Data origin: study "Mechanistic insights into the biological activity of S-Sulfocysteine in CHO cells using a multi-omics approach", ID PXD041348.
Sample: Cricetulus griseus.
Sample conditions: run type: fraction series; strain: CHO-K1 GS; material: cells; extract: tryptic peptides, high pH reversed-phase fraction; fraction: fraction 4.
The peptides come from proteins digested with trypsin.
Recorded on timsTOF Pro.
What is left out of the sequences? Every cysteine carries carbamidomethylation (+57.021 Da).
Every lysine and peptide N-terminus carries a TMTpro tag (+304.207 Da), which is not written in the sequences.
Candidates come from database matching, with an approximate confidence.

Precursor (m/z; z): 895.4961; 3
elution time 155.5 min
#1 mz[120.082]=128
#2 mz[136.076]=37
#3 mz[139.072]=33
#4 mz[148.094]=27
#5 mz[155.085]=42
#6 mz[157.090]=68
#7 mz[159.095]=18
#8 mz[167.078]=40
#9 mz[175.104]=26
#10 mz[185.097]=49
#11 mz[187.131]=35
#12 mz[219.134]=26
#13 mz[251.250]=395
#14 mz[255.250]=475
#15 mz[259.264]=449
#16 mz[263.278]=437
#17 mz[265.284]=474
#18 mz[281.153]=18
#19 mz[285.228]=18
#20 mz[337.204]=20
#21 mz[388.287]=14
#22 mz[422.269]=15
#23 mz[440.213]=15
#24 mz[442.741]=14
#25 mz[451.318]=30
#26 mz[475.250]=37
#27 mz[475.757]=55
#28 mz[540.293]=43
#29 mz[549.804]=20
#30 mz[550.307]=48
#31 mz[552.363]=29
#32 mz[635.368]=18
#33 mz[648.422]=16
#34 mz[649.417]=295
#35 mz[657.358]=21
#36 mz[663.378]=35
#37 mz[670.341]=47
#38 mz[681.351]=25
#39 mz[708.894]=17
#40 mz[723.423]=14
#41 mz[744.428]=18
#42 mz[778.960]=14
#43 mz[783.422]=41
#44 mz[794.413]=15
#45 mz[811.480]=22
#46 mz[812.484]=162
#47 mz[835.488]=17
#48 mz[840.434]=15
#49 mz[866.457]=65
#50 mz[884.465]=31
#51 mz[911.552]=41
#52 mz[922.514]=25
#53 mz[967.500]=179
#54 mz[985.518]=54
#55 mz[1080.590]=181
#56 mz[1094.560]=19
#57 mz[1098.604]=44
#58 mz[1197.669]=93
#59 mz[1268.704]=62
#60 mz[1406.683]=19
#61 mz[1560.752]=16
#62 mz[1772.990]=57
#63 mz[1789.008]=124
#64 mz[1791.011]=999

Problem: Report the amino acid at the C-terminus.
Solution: K, that is, lysine.

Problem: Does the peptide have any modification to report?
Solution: None.

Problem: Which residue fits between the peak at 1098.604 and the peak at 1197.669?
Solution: The match is valine (V): gap 99.065, residue mass 99.068.

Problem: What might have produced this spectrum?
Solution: YSDLTTLVAFPSSSVYPTK (99%)

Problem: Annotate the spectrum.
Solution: 120.082 (imm. F), 136.076 (imm. Y), 451.318 (y1), 552.363 (y2), 649.417 (y3), 670.341 (b3), 708.894 (y10^2), 783.422 (b4), 812.484 (y4), 866.457 (b5-H2O), 884.465 (b5), 911.552 (y5), 967.500 (b6-H2O), 985.518 (b6), 1080.590 (b7-H2O), 1098.604 (b7), 1197.669 (b8), 1268.704 (b9)